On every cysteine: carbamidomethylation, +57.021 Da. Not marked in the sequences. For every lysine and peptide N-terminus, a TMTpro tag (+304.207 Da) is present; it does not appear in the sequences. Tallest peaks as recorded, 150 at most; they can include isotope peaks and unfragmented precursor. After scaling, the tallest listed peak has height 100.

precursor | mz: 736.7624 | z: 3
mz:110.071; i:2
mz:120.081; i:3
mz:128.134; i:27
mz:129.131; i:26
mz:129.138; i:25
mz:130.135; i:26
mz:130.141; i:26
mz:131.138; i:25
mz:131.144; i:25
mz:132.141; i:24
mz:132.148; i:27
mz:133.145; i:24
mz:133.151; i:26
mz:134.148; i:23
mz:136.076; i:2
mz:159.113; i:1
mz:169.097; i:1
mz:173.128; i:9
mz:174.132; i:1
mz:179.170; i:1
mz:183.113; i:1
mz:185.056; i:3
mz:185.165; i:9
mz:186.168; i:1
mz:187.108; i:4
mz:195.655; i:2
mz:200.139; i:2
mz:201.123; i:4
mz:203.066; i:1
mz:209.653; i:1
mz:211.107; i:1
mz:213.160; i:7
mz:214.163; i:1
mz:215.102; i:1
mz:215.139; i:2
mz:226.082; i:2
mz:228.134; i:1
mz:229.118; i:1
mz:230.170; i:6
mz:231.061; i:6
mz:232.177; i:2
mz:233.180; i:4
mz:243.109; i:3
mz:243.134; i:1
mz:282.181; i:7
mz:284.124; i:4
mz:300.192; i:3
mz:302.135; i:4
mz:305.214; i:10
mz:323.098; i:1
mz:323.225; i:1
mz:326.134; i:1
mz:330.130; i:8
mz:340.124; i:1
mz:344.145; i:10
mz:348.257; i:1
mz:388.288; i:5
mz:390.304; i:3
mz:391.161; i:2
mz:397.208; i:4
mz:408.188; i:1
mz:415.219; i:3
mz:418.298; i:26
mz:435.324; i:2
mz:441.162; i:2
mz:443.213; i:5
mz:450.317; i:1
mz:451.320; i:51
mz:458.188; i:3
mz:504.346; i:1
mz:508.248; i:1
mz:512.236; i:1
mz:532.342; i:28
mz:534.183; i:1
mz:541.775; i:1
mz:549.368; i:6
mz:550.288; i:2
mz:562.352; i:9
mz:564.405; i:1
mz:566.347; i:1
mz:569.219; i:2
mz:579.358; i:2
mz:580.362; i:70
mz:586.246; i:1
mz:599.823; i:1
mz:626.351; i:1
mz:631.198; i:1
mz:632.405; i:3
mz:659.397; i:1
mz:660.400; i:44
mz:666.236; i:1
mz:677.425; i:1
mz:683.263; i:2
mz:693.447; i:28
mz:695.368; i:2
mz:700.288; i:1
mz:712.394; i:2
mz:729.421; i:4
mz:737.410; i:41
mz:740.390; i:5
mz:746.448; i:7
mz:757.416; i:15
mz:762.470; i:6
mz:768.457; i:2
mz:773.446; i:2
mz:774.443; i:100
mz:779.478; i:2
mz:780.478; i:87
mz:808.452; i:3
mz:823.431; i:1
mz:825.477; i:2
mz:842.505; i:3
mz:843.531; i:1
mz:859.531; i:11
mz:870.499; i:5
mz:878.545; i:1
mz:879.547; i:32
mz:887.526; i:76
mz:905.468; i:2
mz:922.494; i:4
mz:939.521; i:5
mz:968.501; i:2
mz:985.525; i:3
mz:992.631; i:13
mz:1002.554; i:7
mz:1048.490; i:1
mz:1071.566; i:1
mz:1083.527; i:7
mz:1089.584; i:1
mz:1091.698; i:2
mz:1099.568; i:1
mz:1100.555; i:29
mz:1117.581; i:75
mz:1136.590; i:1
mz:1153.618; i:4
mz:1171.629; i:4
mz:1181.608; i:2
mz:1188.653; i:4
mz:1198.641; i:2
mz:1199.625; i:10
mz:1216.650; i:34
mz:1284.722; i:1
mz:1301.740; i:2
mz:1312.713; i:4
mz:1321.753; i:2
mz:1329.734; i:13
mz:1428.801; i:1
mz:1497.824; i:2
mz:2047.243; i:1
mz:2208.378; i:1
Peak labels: 451.320 = y1 | 580.362 = y2 | 693.447 = y3 | 780.478 = y4 | 879.547 = y5 | 992.631 = y6 | 1091.698 = y7 | 1321.753 = y9 | 418.298 = b1 | 532.342 = b2 | 660.400 = b3 | 774.443 = b4 | 887.526 = b5 | 1002.554 = b6 | 1117.581 = b7 | 1216.650 = b8 | 1329.734 = b9 | 1428.801 = b10 | 562.352 = y2-H2O | 762.470 = y4-H2O | 757.416 = b4-NH3 | 870.499 = b5-NH3 | 985.525 = b6-NH3 | 1099.568 = b7-H2O | 1100.555 = b7-NH3 | 1198.641 = b8-H2O | 1199.625 = b8-NH3 | 1312.713 = b9-NH3 | 1497.824 = b11-H2O | 390.304 = a1 | 504.346 = a2 | 632.405 = a3 | 746.448 = a4 | 859.531 = a5 | 1089.584 = a7 | 1188.653 = a8 | 1301.740 = a9 | 159.113 = VS-CO internal | 169.097 = VS-H2O internal | 173.128 = SL-CO internal | 183.113 = SL-H2O internal | 185.165 = VL-CO internal | 187.108 = VS internal | 200.139 = NL-CO internal | 201.123 = SL internal | 203.066 = N[Deamidated]D-CO internal | 213.160 = VL internal | 215.102 = DV internal | 215.139 = LE-CO internal | 228.134 = NL internal | 229.118 = LN[Deamidated] internal | 231.061 = N[Deamidated]D internal | 243.109 = NQ internal | 243.134 = LE internal | 282.181 = LVS-H2O internal | 300.192 = LVS internal | 330.130 = N[Deamidated]DV internal | 344.145 = LN[Deamidated]D internal | 443.213 = LN[Deamidated]DV internal | 458.188 = NLN[Deamidated]D internal | 305.214 = intact tag | 128.134 = reporter | 129.131 = reporter | 129.138 = reporter | 130.135 = reporter | 130.141 = reporter | 131.138 = reporter | 131.144 = reporter | 132.141 = reporter | 132.148 = reporter | 133.145 = reporter | 133.151 = reporter | 134.148 = reporter | 174.132 = SL-CO internal 13C | 186.168 = VL-CO internal 13C | 214.163 = VL internal 13C
Best candidate: LNQNLN[Deamidated]DVLVSLEK
P(correct): 99%
Alternative assignments: -
Chemical formula: C85[13C]14H168N20[15N]4O31 | Calculated mass: 2207.2658 Da | Precursor error: -0.2 ppm | Bonds covered: 13 of 13 | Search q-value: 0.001 | Protein match: Myc box-dependent-interacting protein 1 (Bin1, O08839) | Position in protein: 259-272 | Taxon: Rattus norvegicus | Precursor neutral mass: 2207.265 Da

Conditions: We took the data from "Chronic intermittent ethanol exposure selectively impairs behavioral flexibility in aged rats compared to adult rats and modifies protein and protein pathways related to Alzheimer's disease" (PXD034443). The sample was taken from Rattus norvegicus. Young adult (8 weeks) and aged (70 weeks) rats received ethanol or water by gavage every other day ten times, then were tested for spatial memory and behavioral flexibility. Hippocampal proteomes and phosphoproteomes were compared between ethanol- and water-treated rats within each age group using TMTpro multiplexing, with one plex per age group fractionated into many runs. Sample conditions: material: hippocampus; time: aged (70 weeks old at start); tmt mix: ethanol gavage and water gavage rats; fraction: 1. Proteins were digested with trypsin. Instrument = Q Exactive HF.